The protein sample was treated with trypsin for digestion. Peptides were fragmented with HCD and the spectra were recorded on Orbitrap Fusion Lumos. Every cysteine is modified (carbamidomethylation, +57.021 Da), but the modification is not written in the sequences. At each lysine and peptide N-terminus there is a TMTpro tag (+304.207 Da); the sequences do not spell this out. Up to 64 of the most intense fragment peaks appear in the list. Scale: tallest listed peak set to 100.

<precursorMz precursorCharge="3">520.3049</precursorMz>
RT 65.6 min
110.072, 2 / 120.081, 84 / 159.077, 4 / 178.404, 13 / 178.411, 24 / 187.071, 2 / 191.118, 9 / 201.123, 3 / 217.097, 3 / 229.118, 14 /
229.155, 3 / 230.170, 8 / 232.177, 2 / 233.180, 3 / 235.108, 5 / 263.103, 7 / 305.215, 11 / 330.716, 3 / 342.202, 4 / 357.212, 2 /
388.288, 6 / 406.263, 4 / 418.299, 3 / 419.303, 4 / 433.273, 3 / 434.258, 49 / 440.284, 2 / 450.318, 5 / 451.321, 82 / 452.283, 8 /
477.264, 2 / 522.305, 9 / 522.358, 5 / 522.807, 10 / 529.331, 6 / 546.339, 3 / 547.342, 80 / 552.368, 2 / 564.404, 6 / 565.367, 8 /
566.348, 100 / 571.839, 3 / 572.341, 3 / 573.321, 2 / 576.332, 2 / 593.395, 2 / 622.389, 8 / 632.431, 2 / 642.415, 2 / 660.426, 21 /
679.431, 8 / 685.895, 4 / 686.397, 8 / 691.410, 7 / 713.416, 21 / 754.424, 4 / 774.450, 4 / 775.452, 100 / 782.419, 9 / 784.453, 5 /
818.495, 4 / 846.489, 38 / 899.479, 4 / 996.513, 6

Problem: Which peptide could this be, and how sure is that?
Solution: EILDAFDK
Confidence: 99%

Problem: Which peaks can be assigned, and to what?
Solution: {"y1": 451.321, "y2": 566.348, "y3": 713.416, "y3(2+)": 357.212, "y4": 784.453, "y5": 899.479, "b1": 434.258, "b2": 547.342, "b3": 660.426, "b4": 775.452, "b5": 846.489, "b2-H2O": 529.331, "b3-H2O": 642.415, "a1": 406.263, "a3": 632.431, "a5": 818.495, "int DA-CO": 159.077, "int DA": 187.071, "int LD-CO": 201.123, "int LD": 229.118, "int FD-CO": 235.108, "int FD": 263.103, "int ILD": 342.202, "imm F": 120.081, "cleaved tag": 305.215}

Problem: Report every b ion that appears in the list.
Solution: b1, b2, b3, b4 and b5.

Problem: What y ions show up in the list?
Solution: y1, y2, y3, y4 and y5.